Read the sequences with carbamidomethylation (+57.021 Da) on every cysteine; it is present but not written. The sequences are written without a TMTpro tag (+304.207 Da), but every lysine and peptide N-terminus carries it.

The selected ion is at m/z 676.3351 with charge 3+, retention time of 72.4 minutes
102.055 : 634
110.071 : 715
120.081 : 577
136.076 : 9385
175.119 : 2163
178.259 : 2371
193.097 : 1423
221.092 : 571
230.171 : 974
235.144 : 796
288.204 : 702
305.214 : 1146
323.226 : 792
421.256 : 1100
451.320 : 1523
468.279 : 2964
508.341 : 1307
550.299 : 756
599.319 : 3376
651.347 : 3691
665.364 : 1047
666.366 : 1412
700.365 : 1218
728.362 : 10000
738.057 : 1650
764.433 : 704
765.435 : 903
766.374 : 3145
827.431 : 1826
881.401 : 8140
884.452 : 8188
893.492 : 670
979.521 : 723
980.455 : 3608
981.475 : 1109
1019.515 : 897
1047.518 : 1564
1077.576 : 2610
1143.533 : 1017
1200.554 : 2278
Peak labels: y1 175.119, y3 421.256, y4 550.299, y5 651.347, y6 766.374, y7 881.401, y9 1143.533, y10 1200.554, b1 468.279, b2 599.319, b3 728.362, b4 827.431, b5 884.452, b6 1047.518, a3 700.365, a6 1019.515, internal GY-CO 193.097, internal GY 221.092, imm(E) 102.055, imm(F) 120.081, imm(Y) 136.076, intact tag 305.214
Matches:
- YMEVGYVDDTEFVR, probability 90%
Mods: only the fixed ones
Chemical formula: C85[13C]7H136N18[15N]2O29S
Error: +7.7 ppm
Bonds covered: 12 of 13
Order taken from the database: F12-V13

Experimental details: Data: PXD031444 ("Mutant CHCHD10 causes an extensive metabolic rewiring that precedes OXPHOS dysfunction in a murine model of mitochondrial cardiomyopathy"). Sample: Mus musculus. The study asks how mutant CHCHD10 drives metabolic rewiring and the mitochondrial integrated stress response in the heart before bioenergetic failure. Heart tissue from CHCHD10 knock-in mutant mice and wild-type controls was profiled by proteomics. Experimental condition: material: heart. The digestion used trypsin. Measured on Orbitrap Fusion Lumos (HCD).